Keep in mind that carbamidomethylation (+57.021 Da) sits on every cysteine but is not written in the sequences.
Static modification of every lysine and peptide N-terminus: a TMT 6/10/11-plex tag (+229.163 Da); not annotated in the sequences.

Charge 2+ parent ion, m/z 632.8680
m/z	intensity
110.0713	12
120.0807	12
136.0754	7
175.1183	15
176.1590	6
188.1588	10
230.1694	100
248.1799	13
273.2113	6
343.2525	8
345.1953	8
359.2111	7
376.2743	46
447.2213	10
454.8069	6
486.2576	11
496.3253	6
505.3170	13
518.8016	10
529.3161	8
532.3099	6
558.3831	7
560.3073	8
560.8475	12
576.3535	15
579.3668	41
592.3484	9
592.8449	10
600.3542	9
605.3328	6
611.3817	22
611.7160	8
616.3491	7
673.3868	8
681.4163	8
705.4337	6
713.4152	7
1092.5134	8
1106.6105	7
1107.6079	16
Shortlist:
1) GCLLSEK [99%]
Mods: only the fixed ones; Monoisotopic mass: 1263.7263 Da; Precursor error: -3.8 ppm; Explained intensity: 39%; Bonds covered: 5 of 6; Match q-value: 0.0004; Organism: Mus musculus; Observed mass: 1263.721 Da; Order taken from the database: G1-C2
Peaks accounted for:
230.1694,intact tag
376.2743,y1
447.2213,b2
505.3170,y2
532.3099,a3
560.3073,b3
592.3484,y3
673.3868,b4
705.4337,y4

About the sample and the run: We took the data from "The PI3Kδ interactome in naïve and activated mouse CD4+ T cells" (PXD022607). Species: Mus musculus. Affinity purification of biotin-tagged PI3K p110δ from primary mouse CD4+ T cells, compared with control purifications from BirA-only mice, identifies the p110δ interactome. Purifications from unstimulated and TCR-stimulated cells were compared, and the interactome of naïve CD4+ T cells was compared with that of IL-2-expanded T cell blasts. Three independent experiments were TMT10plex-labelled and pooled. Experimental condition: material: CD4+ T cell blasts; extract: streptavidin affinity purification; mixed: p110δ-AviTag vs control pull-down, unstimulated vs TCR-stimulated. Digestion: trypsin. The measurements used Q Exactive Plus as the mass spectrometer and HCD for fragmentation.